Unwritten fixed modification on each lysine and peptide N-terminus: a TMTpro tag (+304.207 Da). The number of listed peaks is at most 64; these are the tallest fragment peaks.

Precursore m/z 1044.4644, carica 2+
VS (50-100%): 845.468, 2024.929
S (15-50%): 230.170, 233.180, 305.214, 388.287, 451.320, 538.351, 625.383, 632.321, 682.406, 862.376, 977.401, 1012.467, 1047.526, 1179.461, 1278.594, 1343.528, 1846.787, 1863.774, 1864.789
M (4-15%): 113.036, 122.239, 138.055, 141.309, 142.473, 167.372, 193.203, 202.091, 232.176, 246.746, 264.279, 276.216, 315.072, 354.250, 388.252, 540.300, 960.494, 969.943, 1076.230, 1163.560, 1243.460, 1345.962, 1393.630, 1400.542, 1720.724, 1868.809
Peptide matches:
1) M(+15.99)EDDDDSDYGSSK (prob. 0.99)
Modifications: oxidation on M1 | Bonds covered: 7 of 12 | From protein: Nuclear ubiquitous casein and cyclin-dependent kinase substrate 1 (Nucks1, Q80XU3) | Protein positions: 138-150 | Taxon: Mus musculus | Measured neutral mass: 2086.914 Da | Peptide ends: one end was not made by the enzyme
Ions assigned:
m/z 305.214: intact tag
m/z 451.320: y1
m/z 538.351: y2
m/z 625.383: y3
m/z 632.321: b3-64
m/z 682.406: y4
m/z 845.468: y5
m/z 862.376: b5-64
m/z 960.494: y6
m/z 977.401: b6-64
m/z 1012.467: precursor-64^2
m/z 1047.526: y7
m/z 1179.461: b8-64
m/z 1243.460: b8

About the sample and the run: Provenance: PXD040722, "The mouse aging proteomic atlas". Taxon: Mus musculus. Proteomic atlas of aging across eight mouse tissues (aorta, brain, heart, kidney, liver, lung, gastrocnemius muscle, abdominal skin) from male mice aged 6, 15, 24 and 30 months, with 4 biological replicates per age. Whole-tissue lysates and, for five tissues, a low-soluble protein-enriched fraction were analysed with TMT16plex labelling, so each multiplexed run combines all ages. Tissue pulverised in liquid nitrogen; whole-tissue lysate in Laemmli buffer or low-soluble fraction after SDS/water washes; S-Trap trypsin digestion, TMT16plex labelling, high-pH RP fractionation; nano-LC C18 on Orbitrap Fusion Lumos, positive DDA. Conditions of this sample: strain: C57BL/6J; genotype: wild type; mixed in run: ages 6, 15, 24 and 30 months. For digestion, trypsin was used. The mass spectrometer used for acquisition was Orbitrap Fusion Lumos.